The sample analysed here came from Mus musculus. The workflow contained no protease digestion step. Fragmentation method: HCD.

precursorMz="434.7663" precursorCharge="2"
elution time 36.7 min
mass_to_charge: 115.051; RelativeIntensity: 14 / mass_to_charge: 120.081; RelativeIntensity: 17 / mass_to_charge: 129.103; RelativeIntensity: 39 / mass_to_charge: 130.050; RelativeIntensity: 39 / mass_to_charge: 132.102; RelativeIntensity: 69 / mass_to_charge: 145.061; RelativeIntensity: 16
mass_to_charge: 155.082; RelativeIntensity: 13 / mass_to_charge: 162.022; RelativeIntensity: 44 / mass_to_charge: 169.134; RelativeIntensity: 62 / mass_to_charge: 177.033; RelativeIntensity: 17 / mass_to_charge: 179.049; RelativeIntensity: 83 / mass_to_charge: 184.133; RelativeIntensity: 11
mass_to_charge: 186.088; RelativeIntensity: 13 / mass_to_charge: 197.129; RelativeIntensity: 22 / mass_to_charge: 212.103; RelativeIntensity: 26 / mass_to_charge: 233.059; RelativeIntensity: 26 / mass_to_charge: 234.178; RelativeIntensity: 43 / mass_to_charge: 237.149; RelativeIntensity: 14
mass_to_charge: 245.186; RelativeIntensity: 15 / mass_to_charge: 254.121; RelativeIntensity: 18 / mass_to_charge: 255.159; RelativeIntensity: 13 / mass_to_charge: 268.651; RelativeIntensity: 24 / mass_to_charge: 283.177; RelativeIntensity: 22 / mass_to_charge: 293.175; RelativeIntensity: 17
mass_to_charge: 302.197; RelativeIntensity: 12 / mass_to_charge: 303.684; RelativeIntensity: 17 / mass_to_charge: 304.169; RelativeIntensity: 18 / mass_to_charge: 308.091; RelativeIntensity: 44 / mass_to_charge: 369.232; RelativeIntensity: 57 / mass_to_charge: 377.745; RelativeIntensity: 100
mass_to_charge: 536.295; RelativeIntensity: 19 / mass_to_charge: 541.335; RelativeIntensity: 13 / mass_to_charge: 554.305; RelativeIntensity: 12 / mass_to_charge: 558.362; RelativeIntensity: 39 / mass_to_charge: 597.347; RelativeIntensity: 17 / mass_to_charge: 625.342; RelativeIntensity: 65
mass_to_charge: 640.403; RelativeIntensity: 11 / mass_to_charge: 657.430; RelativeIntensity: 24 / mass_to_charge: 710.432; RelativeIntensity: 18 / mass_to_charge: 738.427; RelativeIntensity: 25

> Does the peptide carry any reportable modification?
No reportable modification.

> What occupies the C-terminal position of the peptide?
Leucine or isoleucine, L/I.

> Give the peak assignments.
377.745 y7++, 132.102 y1+, 369.232 y7-NH3++, 558.362 y5+, 212.103 b3+, 657.430 y6+, 115.051 b2+, 541.335 y5-NH3+, 640.403 y6-NH3+

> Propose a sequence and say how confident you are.
GGPVKIGQL - confident, 99%

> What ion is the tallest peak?
The annotation at m/z 377.745 is y7++, which stands for the last 7 residues (PVKIGQL), charge 2+.

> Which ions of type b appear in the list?
b2 and b3.